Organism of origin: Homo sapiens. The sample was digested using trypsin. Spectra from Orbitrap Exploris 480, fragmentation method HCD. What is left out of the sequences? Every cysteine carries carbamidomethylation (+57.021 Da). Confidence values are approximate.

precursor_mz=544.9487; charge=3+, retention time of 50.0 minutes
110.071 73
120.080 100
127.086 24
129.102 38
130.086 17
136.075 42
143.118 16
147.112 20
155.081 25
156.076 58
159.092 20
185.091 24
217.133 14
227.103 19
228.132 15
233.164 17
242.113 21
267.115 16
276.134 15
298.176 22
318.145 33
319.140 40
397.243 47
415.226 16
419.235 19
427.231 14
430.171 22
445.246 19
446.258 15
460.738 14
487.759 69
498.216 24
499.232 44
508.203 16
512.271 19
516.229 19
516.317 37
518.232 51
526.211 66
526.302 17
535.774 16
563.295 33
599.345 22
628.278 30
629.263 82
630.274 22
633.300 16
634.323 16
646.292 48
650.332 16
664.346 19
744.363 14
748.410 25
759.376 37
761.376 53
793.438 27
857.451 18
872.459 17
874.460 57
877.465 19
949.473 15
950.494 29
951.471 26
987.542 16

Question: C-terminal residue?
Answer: The residue is histidine (H).

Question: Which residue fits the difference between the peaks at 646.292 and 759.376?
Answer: It works out to 113.084, which fits leucine or isoleucine (L/I) (residue mass 113.084).

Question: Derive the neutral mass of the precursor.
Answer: 1631.824 Da, from (m/z − 1.00728) × 3.

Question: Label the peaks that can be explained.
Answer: 156.08 y(1) +H, 319.14 y(2) +Y, 518.23 y(4) +AQ, 646.29 y(5) +Q, 759.38 y(6) +L, 872.46 y(7) +L, 761.38 b(6), 874.46 b(7) +L, 987.54 b(8) +L, 430.17 y(3)-NH3, 629.26 y(5)-NH3, 110.07 immonium H, 120.08 immonium F, 136.08 immonium Y

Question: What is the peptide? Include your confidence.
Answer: IKDEFQLLQAQYH (prob. 0.99)